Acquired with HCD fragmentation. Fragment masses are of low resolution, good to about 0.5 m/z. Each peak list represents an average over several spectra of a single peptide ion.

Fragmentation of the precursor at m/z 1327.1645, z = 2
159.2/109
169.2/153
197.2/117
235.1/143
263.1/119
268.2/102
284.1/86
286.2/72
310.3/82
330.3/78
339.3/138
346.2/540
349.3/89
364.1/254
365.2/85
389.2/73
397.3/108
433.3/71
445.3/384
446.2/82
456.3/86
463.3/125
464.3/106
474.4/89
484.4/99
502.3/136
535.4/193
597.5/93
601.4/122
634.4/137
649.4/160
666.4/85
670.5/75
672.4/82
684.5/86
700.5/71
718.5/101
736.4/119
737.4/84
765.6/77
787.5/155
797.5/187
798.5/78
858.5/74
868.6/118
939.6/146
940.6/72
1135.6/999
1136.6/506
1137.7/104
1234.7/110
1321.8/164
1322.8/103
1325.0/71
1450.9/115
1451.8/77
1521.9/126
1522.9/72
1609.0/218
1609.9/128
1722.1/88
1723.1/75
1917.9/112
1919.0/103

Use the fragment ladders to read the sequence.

A precursor at m/z 1327.1645 with charge 2+ means a neutral mass of 2652.314 Da.

y ladder as read from the C-terminus, with water plus a proton (19.018) as the base:
y? 349.3: +330.3 = a gap that this step does not resolve
y? 464.3: +115.0 = D
y? 535.4: +71.1 = A
y? 634.4: +99.0 = V
y? 797.5: +163.1 = Y
y? 868.6: +71.1 = A
y? 939.6: +71.0 = A
y? 1135.6: +196.0 = a mass that would fit P + V
y? 1234.7: +99.1 = V
y? 1321.8: +87.1 = S
y? 1450.9: +129.1 = E
y? 1521.9: +71.0 = A
y? 1609.0: +87.1 = S
y? 1722.1: +113.1 = L/I
y? 1917.9: +195.8 = a mass that would fit P + V
Delta (MH+ - last y): 735.4 = a gap that this step does not resolve

b ions, from the N-terminus, starting at a proton (1.007):
b2 263.1: +262.1 = a mass that would fit D + F, or D + M(+15.99), or M + M, or V + Y
b3 364.1: +101.0 = T
b4 463.3: +99.2 = V
b5 649.4: +186.1 = W
b6 736.4: +87.0 = S

From these steps alone: [262.1]TVWS[195.8]LSAESV[196.0]AAYVAD[330.3]. L stands for leucine or isoleucine, which have the same mass.

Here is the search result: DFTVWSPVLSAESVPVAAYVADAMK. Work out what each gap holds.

Gap 262.1 -> DF (262.095)
Gap 195.8 -> PV (196.121)
Gap 196.0 -> PV (196.121)
Gap 330.3 -> AMK (330.173)
Whole peptide: calculated 2652.315 Da, measured 2652.314.

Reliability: almost certain
Marked peaks:
  159.2 imm W
  235.1 a2
  263.1 b2
  346.2 b3-H2O
  349.3 y3
  364.1 b3
  365.2 b3 13C
  445.3 b4-H2O
  446.2 b4-H2O 13C
  463.3 b4
  464.3 y4
  535.4 y5
  634.4 y6
  649.4 b5
  718.5 b6-H2O
  736.4 b6
  797.5 y7
  798.5 y7 13C
  868.6 y8
  939.6 y9
  940.6 y9 13C
  1135.6 y11
  1136.6 y11 13C
  1234.7 y12
  1321.8 y13
  1322.8 y13 13C
  1450.9 y14
  1451.8 y14 13C
  1521.9 y15
  1522.9 y15 13C
  1609.0 y16
  1609.9 y16 13C
  1722.1 y17
  1723.1 y17 13C
  1917.9 y19
  1919.0 y19 13C